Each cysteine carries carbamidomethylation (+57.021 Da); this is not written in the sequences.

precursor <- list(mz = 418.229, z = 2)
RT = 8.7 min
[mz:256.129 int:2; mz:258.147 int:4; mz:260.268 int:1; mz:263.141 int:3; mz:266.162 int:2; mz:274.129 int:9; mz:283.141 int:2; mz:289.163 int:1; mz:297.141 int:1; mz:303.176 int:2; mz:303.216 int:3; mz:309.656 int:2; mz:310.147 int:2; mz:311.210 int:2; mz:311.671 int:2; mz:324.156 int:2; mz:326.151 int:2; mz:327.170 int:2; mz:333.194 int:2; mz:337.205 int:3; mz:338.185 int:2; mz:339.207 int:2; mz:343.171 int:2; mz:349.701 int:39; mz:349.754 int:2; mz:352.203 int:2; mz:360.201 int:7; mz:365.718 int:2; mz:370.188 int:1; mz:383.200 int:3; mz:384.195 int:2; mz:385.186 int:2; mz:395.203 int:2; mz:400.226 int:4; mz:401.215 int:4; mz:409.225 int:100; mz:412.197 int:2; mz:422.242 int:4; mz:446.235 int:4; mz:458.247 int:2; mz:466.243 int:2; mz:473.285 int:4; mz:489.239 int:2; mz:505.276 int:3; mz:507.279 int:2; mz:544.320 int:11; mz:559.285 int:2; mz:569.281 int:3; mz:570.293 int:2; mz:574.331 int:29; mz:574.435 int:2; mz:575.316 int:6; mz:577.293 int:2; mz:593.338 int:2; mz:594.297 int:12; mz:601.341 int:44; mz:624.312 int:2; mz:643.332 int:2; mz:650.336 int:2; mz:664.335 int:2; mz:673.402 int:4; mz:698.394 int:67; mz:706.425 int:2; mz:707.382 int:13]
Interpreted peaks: 274.129 = b3-18 | 303.176 = y2 | 343.171 = y3-17 | 349.701 = y7^2 | 360.201 = y3 | 409.225 = precursor-18^2 | 458.247 = b5-18 | 473.285 = y4 | 544.320 = y5 | 601.341 = y6 | 643.332 = b7-18 | 698.394 = y7
Match: HPGAIGQR (very strong)
Modifications: none
Molecular formula: C35H58N14O10
Monoisotopic mass: 834.4460 Da
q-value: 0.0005
Protein's organism: Myxococcus xanthus
Order not shown by the fragments: Q7-R8

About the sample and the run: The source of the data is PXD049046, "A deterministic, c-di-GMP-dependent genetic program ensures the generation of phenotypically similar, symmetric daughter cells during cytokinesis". Taxonomy: Myxococcus xanthus. Conditions of this sample: material: cells; treatment: biotin 100 µM and cephalexin 35 µg/ml; time: 4 h; medium: 1% CTT liquid medium; extract: streptavidin enrichment of biotinylated proteins, on-bead tryptic digest. The proteins had been digested by trypsin. Fragmentation was carried out by HCD, with Orbitrap Exploris 480 as the instrument.